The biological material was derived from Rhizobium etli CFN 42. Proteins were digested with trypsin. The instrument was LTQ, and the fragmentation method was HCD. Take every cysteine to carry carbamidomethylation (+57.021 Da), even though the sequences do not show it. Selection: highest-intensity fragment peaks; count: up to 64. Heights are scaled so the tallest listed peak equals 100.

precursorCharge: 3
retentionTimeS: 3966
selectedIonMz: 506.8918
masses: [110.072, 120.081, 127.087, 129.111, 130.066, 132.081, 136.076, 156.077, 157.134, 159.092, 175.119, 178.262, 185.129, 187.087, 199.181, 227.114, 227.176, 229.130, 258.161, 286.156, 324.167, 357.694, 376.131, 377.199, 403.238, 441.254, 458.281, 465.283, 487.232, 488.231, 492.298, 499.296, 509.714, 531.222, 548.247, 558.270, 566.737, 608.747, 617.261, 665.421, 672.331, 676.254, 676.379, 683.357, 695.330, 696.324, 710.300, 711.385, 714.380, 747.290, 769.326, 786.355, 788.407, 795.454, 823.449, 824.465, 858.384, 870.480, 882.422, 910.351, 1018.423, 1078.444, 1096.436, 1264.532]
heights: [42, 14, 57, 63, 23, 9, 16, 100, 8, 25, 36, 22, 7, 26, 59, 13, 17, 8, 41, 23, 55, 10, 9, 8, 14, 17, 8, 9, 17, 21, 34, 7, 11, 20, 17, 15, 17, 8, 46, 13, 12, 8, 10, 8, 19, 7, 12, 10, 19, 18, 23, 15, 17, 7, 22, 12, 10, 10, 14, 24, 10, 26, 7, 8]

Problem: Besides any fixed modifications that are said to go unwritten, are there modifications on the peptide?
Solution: No modification to report.

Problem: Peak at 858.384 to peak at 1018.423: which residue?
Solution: Gap of 160.039 observed, consistent with residue mass 160.031 for cysteine (C) with carbamidomethylation.

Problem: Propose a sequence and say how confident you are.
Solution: VWTNCYHAYPAH
Estimated probability: 0.99

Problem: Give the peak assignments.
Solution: 110.072 -> immonium H; 136.076 -> immonium Y; 156.077 -> y1; 159.092 -> immonium W; 227.114 -> y2; 258.161 -> a2; 286.156 -> b2; 324.167 -> y3; 376.131 -> int. TNC; 487.232 -> y4; 509.714 -> y8++; 558.270 -> y5; 566.737 -> y9++; 608.747 -> y10-NH3++; 617.261 -> y10++; 695.330 -> y6; 710.300 -> y11++; 858.384 -> y7; 1018.423 -> y8

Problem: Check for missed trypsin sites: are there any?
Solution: None were missed.